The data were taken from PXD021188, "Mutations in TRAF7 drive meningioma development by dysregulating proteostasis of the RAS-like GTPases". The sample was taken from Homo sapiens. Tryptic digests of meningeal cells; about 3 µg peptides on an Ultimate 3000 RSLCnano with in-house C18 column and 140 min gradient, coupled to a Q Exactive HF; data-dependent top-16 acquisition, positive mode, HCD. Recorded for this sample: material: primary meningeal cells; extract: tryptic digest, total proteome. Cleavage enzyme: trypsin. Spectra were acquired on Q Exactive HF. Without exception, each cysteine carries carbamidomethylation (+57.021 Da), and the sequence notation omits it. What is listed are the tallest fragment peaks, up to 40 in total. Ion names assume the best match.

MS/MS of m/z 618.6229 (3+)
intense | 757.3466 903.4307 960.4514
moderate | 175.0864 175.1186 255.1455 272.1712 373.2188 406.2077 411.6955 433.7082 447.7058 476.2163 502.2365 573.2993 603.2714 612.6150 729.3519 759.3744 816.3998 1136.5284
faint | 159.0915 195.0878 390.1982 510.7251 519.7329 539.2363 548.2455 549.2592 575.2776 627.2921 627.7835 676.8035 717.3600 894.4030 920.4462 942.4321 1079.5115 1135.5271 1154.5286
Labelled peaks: {"y1 +R": 175.12, "y2 +P": 272.17, "y3 +T": 373.22, "y5 +AE": 573.30, "y6 +W": 759.37, "y7 +G": 816.40, "y8 +S": 903.43, "y9 +G": 960.45, "y10++ +H": 549.26, "y11 +G": 1154.53, "b5": 603.27, "b7 +PG": 757.35, "b8 +H": 894.40, "b8++": 447.71, "b9++ +G": 476.22, "b10++ +S": 519.73, "b11++ +G": 548.25, "b13++ +WA": 676.80, "y2-NH3": 255.15, "y9-H2O": 942.43, "y11-H2O": 1136.53, "b10-H2O++": 510.73, "b11-H2O++": 539.24, "a5": 575.28, "a7": 729.35, "precursor-H2O+++": 612.62, "int(GH)": 195.09, "imm. W": 159.09}
Likeliest peptide: TERDTPGHGSGWAETPR, probability 0.99
Mods: none | Calculated monoisotopic mass: 1852.8452 Da | Source protein: Splicing factor 3B subunit 1 (SF3B1, O75533) | Protein's organism: Homo sapiens | Precursor neutral mass: 1852.847 Da | Order not fixed by the main ion series: T1-T5